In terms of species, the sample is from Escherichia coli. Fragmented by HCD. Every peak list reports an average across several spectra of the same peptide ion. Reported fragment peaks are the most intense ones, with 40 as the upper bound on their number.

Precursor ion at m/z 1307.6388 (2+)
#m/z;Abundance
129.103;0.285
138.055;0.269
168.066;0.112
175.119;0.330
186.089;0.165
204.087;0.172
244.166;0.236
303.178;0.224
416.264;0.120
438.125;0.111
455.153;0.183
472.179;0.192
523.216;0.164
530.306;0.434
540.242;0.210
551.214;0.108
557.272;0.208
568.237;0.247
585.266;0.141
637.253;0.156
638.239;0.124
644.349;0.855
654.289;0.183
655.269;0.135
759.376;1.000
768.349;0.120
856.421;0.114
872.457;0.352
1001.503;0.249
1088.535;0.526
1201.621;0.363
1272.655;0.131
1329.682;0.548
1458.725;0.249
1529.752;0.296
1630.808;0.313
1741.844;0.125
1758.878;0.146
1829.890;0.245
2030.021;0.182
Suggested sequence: NANDGISLAQTAEGALSEIN(+0.98)NNLQR
Reliability: moderate, 75%
Alternative assignments: NANDGISLAQTAEGALSEINN(+0.98)NLQR - very low, 20%
The site of the modification is ambiguous.
Ion assignments for the leading candidate: 759.376 -> y6, 644.349 -> y5, 1329.682 -> y12, 1088.535 -> y9, 530.306 -> y4, 1201.621 -> y10, 872.457 -> y7, 175.119 -> y1, 1630.808 -> y15, 1529.752 -> y14, 1001.503 -> y8, 1458.725 -> y13, 568.237 -> b6-NH3, 1829.890 -> y17, 303.178 -> y2, 557.272 -> a6, 472.179 -> b5, 455.153 -> b5-NH3, 654.289 -> b7-H2O, 2030.021 -> y19, 186.089 -> b2, 1758.878 -> y16, 585.266 -> b6, 655.269 -> b7-NH3, 1272.655 -> y11, 1741.844 -> y16-NH3, 416.264 -> y3, 768.349 -> b8-NH3, 856.421 -> b9